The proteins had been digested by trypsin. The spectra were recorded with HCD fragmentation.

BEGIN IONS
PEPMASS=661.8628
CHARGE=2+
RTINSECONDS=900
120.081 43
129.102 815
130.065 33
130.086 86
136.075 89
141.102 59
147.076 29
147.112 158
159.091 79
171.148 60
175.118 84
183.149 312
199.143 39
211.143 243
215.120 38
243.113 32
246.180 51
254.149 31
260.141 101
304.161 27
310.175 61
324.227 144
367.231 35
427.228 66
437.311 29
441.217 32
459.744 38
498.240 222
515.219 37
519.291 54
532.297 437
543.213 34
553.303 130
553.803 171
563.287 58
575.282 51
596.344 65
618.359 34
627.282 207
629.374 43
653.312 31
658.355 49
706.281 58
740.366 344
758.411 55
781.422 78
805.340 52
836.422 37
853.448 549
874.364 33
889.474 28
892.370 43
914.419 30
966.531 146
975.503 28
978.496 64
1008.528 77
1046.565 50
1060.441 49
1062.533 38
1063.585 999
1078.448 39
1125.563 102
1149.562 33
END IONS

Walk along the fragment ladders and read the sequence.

Precursor at m/z 661.8628 and 2+, hence neutral mass 1321.711 Da.

y ladder (C-terminus first), start = water + proton (19.018):
y1 175.118: +156.100 = R
y2 304.161: +129.043 = E
y3 441.217: +137.056 = H
y4 498.240: +57.023 = G
y5 627.282: +129.042 = a gap consistent with E
y6 740.366: +113.084 = L/I
y7 853.448: +113.082 = L/I
y8 966.531: +113.083 = L/I
y9 1063.585: +97.054 = P
From the final y ion to the whole peptide (MH+): 259.13 = a gap consistent with K + M

Result: (259.13 Da)PLLL(129.042 Da)GHER, incomplete where a mass is shown. Read L as L or I.

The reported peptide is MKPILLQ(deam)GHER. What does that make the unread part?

259.13 Da is MK, whose residues add up to 259.135.
129.042 Da is Q(deam), whose residues add up to 129.043.
Peptide mass: 1321.718 Da (calculated).

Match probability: 0.99
Peak assignments: 175.118 -> y1, 183.149 -> internal PI-CO, 211.143 -> internal PI, 243.113 -> b2-NH3, 260.141 -> b2, 304.161 -> y2, 324.227 -> internal PIL, 427.228 -> y7^2+, 437.311 -> internal PILL, 441.217 -> y3, 498.240 -> y4, 532.297 -> y9^2+, 596.344 -> y10^2+, 627.282 -> y5, 740.366 -> y6, 836.422 -> y7-NH3, 853.448 -> y7, 966.531 -> y8, 1046.565 -> y9-NH3, 1063.585 -> y9